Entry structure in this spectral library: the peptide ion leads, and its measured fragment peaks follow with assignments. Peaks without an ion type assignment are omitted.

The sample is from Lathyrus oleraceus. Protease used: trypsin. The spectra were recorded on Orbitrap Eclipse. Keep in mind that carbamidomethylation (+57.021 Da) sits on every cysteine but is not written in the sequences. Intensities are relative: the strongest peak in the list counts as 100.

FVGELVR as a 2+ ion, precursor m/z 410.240
72.081 8 imm(V)
84.044 1 imm(E-H2O)
86.096 6 imm(L/I)
120.081 92 imm(F)
158.092 2 y1-NH3
159.076 1 int(GE-CO)
175.119 14 y1
185.165 2 int(LV-CO)
187.072 3 int(GE)
213.160 1 int(LV)
219.150 52 a2
247.145 3 b2
257.161 6 y2-NH3
274.188 2 y2
286.142 1 int(VGE)
300.156 7 int(GEL)
370.246 3 y3-NH3
387.272 11 y3
399.225 3 int(VGEL)
516.315 3 y4
555.324 1 y5-H2O
556.310 3 y5-NH3
573.336 100 y5
672.404 17 y6
Probability: 99%

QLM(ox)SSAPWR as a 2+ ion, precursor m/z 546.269
84.044 8 imm(Q-NH3)
86.096 7 imm(L/I)
101.071 4 a1
175.119 15 y1
214.155 28 a2
224.140 17 b2-H2O
225.124 5 b2-NH3
235.075 4 int(M(ox)S)
242.150 9 b2
361.199 4 y2
371.176 7 b3-H2O
372.160 47 b3-NH3
416.695 4 y7-H2O 2+
441.226 11 y3-NH3
458.252 57 y3
529.289 34 y4
537.265 100 p-H2O 2+
616.320 43 y5
685.342 11 y6-H2O
703.353 92 y6
713.336 4 b7-H2O
786.390 54 y7-CH4SO
850.388 40 y7
Probability: 99%